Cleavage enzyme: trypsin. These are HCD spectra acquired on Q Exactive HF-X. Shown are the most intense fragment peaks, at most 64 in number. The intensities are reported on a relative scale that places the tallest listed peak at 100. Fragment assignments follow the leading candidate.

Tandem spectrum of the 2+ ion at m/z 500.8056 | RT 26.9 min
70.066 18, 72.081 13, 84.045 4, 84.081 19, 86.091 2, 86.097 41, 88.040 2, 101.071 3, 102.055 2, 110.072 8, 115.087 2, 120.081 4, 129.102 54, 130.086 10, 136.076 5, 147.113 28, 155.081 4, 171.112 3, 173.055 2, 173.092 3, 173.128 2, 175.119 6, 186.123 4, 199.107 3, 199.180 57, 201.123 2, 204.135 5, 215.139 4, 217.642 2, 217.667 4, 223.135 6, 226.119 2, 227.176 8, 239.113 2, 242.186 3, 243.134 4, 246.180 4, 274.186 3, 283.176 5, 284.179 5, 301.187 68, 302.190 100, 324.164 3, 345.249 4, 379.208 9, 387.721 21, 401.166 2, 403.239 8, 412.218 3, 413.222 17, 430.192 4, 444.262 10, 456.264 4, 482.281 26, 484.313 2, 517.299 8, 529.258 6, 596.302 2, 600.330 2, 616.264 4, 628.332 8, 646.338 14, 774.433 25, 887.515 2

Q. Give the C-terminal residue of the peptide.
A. K, that is, lysine.

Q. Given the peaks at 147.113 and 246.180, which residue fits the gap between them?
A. The gap is 99.067, which matches valine (V), residue mass 99.068.

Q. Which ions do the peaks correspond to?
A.
y1 147.113
y2 246.180
y3 345.249
y5 517.299
y6 646.338
y7 774.433
y7²⁺ 387.721
y8 887.515
y8²⁺ 444.262
b2 227.176
b4 484.313
y1-H2O 129.102
y1-NH3 130.086
y6-H2O 628.332
y7-NH3²⁺ 379.208
a2 199.180
int. EGDV 401.166
int. KEGD 430.192
imm(V) 72.081
imm(E-H2O) 84.045
imm(K-NH3) 84.081
imm(L/I) 86.097
imm(D) 88.040
imm(E) 102.055

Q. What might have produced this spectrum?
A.
* LIKEGDVVK - confident, 99%

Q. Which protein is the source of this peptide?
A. ATP synthase F(1) complex subunit alpha, mitochondrial (Atp5f1a, Q03265), residues 124 to 132.

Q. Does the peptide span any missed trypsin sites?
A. 1; cleavage was missed after K3.

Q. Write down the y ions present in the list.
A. y1, y2, y3, y5, y6, y7 and y8.

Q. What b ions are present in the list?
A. b2 and b4.